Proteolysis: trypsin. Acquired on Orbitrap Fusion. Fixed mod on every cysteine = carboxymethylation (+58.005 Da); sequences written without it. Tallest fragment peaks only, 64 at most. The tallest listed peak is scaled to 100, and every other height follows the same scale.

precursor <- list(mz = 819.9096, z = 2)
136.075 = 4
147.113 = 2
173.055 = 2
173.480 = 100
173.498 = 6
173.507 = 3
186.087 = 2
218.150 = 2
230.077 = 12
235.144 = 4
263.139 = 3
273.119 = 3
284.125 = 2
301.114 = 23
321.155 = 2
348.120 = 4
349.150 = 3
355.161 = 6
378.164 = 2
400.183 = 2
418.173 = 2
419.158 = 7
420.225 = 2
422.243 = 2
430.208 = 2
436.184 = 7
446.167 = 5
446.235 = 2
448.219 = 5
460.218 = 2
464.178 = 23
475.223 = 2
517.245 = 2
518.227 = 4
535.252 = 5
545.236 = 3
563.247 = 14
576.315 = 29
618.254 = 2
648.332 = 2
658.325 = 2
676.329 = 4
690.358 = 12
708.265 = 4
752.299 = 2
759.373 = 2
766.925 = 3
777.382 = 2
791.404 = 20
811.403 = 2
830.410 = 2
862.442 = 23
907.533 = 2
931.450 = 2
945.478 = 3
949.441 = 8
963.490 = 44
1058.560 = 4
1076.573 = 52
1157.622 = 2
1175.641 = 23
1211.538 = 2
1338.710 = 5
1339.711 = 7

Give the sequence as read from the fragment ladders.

Precursor m/z 819.9096, charge 2+, neutral mass 1637.805 Da.

y series, reading in from the C-terminus, initial value water plus a proton (19.018):
y1 147.113: +128.095 = K
y2 218.150: +71.037 = A
y4 422.243: +204.093 = a gap (could be F + G, in either order)
y6 576.315: +154.072 = a gap (could be G + P, in either order)
y7 690.358: +114.043 = N
y8 791.404: +101.046 = T
y9 862.442: +71.038 = A
y10 963.490: +101.048 = T
y11 1076.573: +113.083 = L/I
y12 1175.641: +99.068 = V
y13 1338.710: +163.069 = Y
Gap between the last y ion and the whole peptide (MH+): 300.10 = unidentified residues

b series read N-terminus first; origin at a proton (1.007):
b2 173.055: +172.048 = a gap (could be D + G, in either order)
b3 230.077: +57.022 = G
b4 301.114: +71.037 = A
b5 464.178: +163.064 = Y
b6 563.247: +99.069 = V
b7 676.329: +113.082 = L/I
b8 777.382: +101.053 = T

Putting the steps together: <172.048>GAYVLTATN<154.072><204.093>AK. This is not a full sequence. Each L may be isoleucine.

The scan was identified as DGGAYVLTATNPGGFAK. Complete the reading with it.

172.048: DG, 172.048 by calculation
154.072: PG, 154.074 by calculation
204.093: GF, 204.090 by calculation
The peptide's calculated mass is 1637.805 Da.

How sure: 99%
Fragment assignments: 136.075 [imm(Y)]; 147.113 [y1]; 173.055 [b2]; 186.087 [internal GGA]; 218.150 [y2]; 230.077 [b3]; 235.144 [internal YV-CO]; 263.139 [internal YV]; 273.119 [a4]; 301.114 [b4]; 349.150 [internal GGAY]; 422.243 [y4]; 430.208 [internal PGGFA]; 436.184 [a5]; 446.167 [b5-H2O]; 464.178 [b5]; 535.252 [a6]; 545.236 [b6-H2O]; 563.247 [b6]; 576.315 [y6]; 648.332 [a7]; 658.325 [b7-H2O]; 676.329 [b7]; 690.358 [y7]; 759.373 [b8-H2O]; 777.382 [b8]; 791.404 [y8]; 811.403 [parent-NH3++]; 830.410 [b9-H2O]; 862.442 [y9]; 931.450 [b10-H2O]; 945.478 [y10-H2O]; 963.490 [y10]; 1058.560 [y11-H2O]; 1076.573 [y11]; 1157.622 [y12-H2O]; 1175.641 [y12]; 1338.710 [y13]; 1339.711 [y13 iso1]